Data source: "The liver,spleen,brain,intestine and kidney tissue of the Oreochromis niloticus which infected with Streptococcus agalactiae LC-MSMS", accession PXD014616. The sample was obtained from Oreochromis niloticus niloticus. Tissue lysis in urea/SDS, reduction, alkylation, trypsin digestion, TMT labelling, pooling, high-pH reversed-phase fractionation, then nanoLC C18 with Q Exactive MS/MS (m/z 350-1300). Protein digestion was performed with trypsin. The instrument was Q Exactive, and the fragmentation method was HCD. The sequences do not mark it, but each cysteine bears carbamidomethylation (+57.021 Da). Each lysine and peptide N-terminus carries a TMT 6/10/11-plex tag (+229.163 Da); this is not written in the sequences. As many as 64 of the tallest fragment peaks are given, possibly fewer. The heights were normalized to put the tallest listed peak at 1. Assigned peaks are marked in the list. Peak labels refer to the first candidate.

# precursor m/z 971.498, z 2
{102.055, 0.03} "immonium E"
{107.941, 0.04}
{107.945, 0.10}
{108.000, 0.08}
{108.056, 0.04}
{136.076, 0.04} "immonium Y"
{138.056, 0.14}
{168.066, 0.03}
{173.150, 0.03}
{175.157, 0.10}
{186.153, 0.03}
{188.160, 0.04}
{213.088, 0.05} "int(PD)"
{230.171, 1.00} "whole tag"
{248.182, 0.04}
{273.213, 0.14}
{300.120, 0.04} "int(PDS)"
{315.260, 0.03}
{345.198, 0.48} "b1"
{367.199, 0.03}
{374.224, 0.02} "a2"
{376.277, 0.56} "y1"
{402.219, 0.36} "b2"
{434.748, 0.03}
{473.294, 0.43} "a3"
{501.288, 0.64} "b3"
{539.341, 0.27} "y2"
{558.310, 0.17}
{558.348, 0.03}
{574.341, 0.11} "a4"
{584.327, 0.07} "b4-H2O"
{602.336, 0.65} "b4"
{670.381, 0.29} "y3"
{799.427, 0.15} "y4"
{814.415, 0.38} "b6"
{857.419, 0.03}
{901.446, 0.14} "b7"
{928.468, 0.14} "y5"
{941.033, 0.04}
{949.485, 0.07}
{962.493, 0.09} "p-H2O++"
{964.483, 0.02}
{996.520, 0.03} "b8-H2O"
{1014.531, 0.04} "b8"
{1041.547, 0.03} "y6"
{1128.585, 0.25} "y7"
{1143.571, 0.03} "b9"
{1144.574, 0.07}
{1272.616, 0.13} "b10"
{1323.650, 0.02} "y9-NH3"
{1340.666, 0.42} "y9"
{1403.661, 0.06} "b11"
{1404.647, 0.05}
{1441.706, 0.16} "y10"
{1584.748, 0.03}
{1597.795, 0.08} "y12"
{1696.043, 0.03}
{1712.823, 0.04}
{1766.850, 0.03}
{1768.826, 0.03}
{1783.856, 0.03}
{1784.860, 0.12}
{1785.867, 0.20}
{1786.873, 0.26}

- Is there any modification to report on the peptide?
  Yes, the peptide carries deamidation on N1.

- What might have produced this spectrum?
  N[+0.9840]GVTPDSIEEMYK, probability 99%

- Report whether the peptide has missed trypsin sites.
  It has none.

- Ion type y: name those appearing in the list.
  y1, y2, y3, y4, y5, y6, y7, y9, y10 and y12.

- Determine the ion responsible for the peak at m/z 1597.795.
  It is y12 at m/z 1597.795: the last 12 residues (GVTPDSIEEMYK), charge 1+.

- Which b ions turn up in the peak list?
  b1, b2, b3, b4, b6, b7, b8, b9, b10 and b11.